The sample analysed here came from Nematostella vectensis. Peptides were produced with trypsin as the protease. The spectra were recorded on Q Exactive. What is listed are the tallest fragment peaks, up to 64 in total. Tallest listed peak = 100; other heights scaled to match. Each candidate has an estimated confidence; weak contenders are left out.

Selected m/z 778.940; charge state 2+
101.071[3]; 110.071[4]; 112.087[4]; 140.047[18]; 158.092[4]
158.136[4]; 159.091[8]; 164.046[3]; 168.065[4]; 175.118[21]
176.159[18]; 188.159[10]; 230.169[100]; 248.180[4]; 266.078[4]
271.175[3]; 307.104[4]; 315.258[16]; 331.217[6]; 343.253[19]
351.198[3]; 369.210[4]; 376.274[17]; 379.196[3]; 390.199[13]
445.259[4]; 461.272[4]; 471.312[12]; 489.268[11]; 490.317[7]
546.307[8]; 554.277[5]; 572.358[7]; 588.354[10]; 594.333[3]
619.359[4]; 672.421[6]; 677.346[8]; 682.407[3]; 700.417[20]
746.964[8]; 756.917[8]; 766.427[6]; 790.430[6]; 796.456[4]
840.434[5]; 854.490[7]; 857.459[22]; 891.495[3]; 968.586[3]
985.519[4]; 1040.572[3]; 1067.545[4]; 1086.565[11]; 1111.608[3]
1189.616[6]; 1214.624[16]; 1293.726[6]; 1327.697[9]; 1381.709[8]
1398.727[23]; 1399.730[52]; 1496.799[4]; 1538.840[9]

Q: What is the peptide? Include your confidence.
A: (tmt)-IQTQPGWAGTLR
Match probability: 0.99

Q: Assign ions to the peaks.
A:
ion	m/z
cleaved tag	230.169
y8+	857.459
y1+	175.118
b4+	700.417
b1+	343.253
y11+	1214.624
a1+	315.258
b2+	471.312
y10+	1086.565
imm. W	159.091
b6+	854.490
b3+	572.358
a4+	672.421
y8-NH3+	840.434
y9+	985.519
imm. R-NH3	112.087
y1-NH3+	158.092
b7+	1040.572
y2-NH3+	271.175
b8+	1111.608
imm. Q	101.071
b4-H2O+	682.407